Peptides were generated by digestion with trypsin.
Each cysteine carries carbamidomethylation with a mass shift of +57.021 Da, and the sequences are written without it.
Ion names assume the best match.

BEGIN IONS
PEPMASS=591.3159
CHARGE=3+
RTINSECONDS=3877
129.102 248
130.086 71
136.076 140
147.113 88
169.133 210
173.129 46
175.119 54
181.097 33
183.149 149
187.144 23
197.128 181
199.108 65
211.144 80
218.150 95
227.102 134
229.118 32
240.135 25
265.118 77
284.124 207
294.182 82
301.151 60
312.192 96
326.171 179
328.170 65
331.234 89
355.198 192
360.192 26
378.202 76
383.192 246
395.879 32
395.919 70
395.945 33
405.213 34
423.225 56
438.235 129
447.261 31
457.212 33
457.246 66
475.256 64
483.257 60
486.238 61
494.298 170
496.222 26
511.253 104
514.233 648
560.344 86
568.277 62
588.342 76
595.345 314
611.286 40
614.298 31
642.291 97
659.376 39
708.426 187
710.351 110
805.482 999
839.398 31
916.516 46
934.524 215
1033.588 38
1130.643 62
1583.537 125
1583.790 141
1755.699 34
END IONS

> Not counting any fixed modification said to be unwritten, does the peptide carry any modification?
No.

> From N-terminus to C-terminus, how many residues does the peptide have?
Its length is 17 residues.

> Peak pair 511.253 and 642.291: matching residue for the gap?
The separation is 131.038, consistent with methionine (M) at residue mass 131.040.

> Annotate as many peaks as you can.
147.113 = y1 +K; 218.150 = y2 +A; 331.234 = y3 +L; 494.298 = y4 +Y; 595.345 = y5 +T; 708.426 = y6 +L; 805.482 = y7 +P; 934.524 = y8 +E; 1033.588 = y9 +V; 1130.643 = y10 +P; 511.253 = b6; 642.291 = b7 +M; 129.102 = y1-18; 130.086 = y1-17; 916.516 = y8-18; 483.257 = a6; 614.298 = a7; 284.124 = PEG internal; 294.182 = PLT-18 internal; 312.192 = PLT internal; 326.171 = PVE internal; 328.170 = VMP internal; 360.192 = LTY-18 internal; 378.202 = LTY internal; 383.192 = PEGV internal; 423.225 = PVEP internal; 457.212 = MPVE internal; 475.256 = PLTY internal; 514.233 = PEGVM internal; 588.342 = PLTYL internal; 611.286 = PEGVMP internal; 659.376 = PLTYLA internal; 136.076 = Y immonium

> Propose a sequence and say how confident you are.
GAPEGVMPVEPLTYLAK, probability 99%

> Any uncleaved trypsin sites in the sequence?
Zero.

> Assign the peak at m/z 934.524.
m/z 934.524 corresponds to y8, i.e. the last 8 residues (EPLTYLAK), charge 1+.